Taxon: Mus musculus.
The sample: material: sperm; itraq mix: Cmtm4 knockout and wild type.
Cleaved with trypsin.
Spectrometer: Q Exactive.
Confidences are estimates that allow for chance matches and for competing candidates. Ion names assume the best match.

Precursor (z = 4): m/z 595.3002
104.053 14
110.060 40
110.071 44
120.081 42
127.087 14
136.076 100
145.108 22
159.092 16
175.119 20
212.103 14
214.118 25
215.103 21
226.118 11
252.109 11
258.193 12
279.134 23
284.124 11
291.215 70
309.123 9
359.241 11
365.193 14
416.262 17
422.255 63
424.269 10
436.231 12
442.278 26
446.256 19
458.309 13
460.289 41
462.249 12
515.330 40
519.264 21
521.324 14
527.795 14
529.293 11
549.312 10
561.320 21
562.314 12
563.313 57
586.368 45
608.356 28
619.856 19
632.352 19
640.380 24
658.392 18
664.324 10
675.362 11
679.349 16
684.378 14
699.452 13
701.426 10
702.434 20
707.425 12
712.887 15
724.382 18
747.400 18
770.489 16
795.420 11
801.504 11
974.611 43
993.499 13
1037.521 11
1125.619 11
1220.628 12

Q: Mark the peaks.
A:
291.215 → y1 +K[iTRAQ4plex]
422.255 → y2 +M
521.324 → y3 +V
608.356 → y4 +S
707.425 → y5 +V
462.249 → b3 +[iTRAQ4plex]-GLM[Oxidation]
561.320 → b4 +V
724.382 → b5 +Y
795.420 → b6 +A
1037.521 → b8 +NQ
104.053 → immonium M
136.076 → immonium Y
145.108 → tag ion

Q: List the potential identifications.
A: [iTRAQ4plex]-GLM[Oxidation]VYANQVASDMMVSVMK[iTRAQ4plex]
P(correct): 99%
Other contenders: none

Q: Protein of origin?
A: A-kinase anchor protein 4 (Akap4, Q60662), residues 331 to 349; it is shared, with other genes numbering 1.

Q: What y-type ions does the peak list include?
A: y1, y2, y3, y4 and y5.